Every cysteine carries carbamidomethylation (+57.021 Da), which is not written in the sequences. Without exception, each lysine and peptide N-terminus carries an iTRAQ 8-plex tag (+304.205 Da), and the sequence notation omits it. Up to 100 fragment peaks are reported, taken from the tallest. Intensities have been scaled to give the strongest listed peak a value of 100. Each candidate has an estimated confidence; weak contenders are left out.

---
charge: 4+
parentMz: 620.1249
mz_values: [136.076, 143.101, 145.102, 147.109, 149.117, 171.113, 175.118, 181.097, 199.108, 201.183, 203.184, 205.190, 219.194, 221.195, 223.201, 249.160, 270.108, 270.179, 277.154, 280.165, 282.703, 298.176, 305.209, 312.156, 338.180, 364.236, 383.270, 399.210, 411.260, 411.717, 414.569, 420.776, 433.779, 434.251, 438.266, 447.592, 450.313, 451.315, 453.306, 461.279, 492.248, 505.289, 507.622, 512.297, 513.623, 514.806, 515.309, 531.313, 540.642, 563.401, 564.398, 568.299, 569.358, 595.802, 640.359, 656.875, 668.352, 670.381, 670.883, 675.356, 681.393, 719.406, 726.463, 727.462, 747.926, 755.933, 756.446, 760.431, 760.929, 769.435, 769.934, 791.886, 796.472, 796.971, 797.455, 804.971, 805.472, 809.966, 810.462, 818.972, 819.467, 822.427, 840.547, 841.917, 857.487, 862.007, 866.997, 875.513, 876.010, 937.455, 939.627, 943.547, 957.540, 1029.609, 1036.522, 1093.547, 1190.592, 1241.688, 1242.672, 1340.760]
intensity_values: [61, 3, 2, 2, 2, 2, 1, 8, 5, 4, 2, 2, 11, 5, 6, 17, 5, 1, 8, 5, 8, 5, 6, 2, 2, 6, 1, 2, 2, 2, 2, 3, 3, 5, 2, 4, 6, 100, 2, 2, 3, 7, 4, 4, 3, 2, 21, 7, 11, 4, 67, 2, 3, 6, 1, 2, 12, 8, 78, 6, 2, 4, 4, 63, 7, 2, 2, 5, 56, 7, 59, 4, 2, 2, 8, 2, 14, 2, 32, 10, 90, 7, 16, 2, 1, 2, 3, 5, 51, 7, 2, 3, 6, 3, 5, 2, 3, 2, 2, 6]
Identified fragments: 451.315 -> y1, 564.398 -> y2, 282.703 -> y2++, 727.462 -> y3, 364.236 -> y3++, 840.547 -> y4, 420.776 -> y4++, 569.358 -> y7++, 434.251 -> b1, 433.779 -> b2++, 1029.609 -> b3, 515.309 -> b3++, 1241.688 -> b5, 1340.760 -> b6, 670.883 -> b6++, 719.406 -> b7++, 769.934 -> b8++, 819.467 -> b9++, 876.010 -> b10++, 957.540 -> b11++, 797.455 -> y11-H2O++, 760.929 -> b8-H2O++, 810.462 -> b9-H2O++, 866.997 -> b10-H2O++, 171.113 -> internal PT-CO, 181.097 -> internal PT-H2O, 199.108 -> internal PT, 249.160 -> internal IY-CO, 277.154 -> internal IY, 280.165 -> internal VPT-H2O, 298.176 -> internal VPT, 312.156 -> internal PDV, 411.260 -> internal PTVI, 136.076 -> immonium Y, 305.209 -> tag ion
Rank 1: EKYPDVPTVIYIK, probability 0.99
Mods: only the fixed ones | Monoisotopic mass: 2476.4709 Da | Mass error: -0.2 ppm | Explained intensity: 76% | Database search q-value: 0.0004 | Protein match: uroporphyrinogen decarboxylase (PTTT1_LOCUS46383, A0A8J9SHH4) | Protein positions: 125-137 | Species: Phaeodactylum tricornutum | Precursor neutral mass: 2476.470 Da

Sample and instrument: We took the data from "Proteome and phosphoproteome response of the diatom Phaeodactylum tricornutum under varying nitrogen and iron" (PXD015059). Biological source: Phaeodactylum tricornutum. The sample: material: cells. Proteolysis was carried out with trypsin. The peptides were measured on LTQ Orbitrap Velos.